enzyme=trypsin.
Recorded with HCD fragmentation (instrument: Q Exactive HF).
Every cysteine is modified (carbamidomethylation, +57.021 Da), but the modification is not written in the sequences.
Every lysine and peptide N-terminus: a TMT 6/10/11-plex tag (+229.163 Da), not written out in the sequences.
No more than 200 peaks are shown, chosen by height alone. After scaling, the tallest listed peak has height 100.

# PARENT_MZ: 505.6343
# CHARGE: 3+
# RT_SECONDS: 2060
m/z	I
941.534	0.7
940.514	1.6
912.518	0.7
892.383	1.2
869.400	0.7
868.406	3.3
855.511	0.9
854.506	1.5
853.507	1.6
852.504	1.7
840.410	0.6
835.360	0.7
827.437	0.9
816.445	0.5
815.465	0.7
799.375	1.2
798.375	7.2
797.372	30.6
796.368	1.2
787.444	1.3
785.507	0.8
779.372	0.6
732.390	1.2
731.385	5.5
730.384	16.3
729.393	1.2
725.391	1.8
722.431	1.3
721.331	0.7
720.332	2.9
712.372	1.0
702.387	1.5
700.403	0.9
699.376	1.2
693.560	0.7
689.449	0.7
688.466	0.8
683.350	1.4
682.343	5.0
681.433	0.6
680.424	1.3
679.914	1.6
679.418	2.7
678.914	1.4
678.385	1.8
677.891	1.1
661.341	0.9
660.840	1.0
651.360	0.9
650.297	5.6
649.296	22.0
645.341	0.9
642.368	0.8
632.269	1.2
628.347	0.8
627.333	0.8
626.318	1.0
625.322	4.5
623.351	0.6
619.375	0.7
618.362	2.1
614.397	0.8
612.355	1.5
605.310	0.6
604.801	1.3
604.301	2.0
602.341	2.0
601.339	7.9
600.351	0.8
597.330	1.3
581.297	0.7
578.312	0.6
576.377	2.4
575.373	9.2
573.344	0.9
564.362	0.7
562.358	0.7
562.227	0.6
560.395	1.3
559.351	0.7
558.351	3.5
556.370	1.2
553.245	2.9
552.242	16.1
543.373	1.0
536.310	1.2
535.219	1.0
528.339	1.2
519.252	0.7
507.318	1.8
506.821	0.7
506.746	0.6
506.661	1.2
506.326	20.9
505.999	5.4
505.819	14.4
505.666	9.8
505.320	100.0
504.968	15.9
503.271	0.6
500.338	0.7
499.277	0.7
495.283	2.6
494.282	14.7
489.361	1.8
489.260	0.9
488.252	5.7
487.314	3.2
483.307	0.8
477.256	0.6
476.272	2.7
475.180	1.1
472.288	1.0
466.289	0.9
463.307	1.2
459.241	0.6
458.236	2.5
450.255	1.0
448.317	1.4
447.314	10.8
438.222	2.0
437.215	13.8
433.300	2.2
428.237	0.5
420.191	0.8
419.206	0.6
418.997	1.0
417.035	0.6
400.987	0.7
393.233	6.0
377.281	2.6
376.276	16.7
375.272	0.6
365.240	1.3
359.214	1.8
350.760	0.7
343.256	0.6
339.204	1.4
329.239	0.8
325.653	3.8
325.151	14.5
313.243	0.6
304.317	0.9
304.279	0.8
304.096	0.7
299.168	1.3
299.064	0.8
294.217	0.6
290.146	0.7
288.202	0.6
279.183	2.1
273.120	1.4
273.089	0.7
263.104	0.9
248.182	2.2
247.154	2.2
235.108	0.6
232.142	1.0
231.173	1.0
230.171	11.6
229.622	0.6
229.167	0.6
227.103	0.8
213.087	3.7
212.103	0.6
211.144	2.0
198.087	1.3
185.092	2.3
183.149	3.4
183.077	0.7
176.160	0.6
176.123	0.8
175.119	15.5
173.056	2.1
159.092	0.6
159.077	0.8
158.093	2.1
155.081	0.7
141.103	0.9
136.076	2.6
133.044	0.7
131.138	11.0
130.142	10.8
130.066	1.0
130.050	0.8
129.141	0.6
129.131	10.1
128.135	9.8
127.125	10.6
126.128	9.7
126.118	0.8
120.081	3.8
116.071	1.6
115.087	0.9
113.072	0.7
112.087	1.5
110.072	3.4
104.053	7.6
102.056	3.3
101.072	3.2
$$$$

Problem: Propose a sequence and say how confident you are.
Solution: EEIEPLQAK
P(correct): 99%

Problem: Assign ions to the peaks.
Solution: immonium Q (101.072); immonium E (102.056); reporter (126.118); reporter (126.128); reporter (127.125); reporter (128.135); reporter (129.131); reporter (129.141); reporter (130.142); reporter (131.138); whole tag (230.171); whole tag isotope (231.173); int(PLQ) (339.204); b1+ (359.214); y1+ (376.276); y1+ isotope (377.281); y2+ (447.314); y2+ isotope (448.317); b2+ (488.252); b2+ isotope (489.260); y3-NH3+ (558.351); y3-NH3+ isotope (559.351); a3+ (573.344); y3+ (575.373); y3+ isotope (576.377); b3+ (601.339); b3+ isotope (602.341); a4+ (702.387); b4-H2O+ (712.372); b4+ (730.384); b4+ isotope (731.385); b4+ 2nd isotope (732.390); y5+ (785.507); b5+ (827.437); b6+ (940.514)

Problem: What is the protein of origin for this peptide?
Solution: Dystonin (Dst, A0A8I5ZQD4), residues 5423 to 5431 (not unique: other genes encoding it, 1).